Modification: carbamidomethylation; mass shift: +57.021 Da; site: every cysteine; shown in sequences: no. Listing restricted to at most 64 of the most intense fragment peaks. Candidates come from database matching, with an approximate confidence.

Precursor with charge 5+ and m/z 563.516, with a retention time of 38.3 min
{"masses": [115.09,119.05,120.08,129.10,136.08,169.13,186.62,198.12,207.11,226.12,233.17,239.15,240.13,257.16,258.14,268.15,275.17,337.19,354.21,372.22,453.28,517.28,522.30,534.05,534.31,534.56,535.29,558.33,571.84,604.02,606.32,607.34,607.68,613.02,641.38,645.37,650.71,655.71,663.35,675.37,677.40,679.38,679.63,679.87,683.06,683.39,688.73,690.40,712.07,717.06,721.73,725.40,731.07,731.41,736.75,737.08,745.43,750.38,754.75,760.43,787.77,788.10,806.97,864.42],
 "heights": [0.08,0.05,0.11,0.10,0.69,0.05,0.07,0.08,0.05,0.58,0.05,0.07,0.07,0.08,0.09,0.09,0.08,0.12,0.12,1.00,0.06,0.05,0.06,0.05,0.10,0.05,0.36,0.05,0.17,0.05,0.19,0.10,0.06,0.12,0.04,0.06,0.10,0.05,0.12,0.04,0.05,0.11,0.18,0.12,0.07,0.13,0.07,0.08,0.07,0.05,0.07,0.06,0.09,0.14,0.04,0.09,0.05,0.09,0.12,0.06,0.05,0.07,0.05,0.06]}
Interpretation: VPQKPERPPLPPKPQFLNSGAYPQK, strong, 90%
Chemical formula: C131H205N35O34
Calculated mass: 2812.5388 Da
Bonds covered: 11 of 24
From protein: SH2 domain-containing protein 4A (SH2D4A, Q9H788)
Residues: 279-303
Organism: Homo sapiens
Order not fixed by the main ion series: V1-K4, P5-E6, R7-L10, P11-F16, Q24-K25
Peak annotations: y2 (275.17) | y3 (372.22) | y3(2+) (186.62) | y4 (535.29) | y4(2+) (268.15) | y5 (606.32) | y6 (663.35) | y7 (750.38) | y8 (864.42) | b4 (453.28) | b6 (679.38) | b10(2+) (571.84) | b16(3+) (613.02) | b17(3+) (650.71) | b18(3+) (688.73) | b20(3+) (736.75) | b21(3+) (760.43) | y1-H2O (129.10) | y2-H2O (257.16) | y2-NH3 (258.14) | y3-H2O (354.21) | y4-H2O (517.28) | a2 (169.13) | internal-PQ-CO (198.12) | internal-PQ (226.12) | internal-PERPPL (690.40) | immonium F (120.08) | immonium Y (136.08) | b20(3+) 13C (737.08)

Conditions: The biological source of the sample is Homo sapiens. Proteolytic enzyme: trypsin. The peptide ions were fragmented by HCD.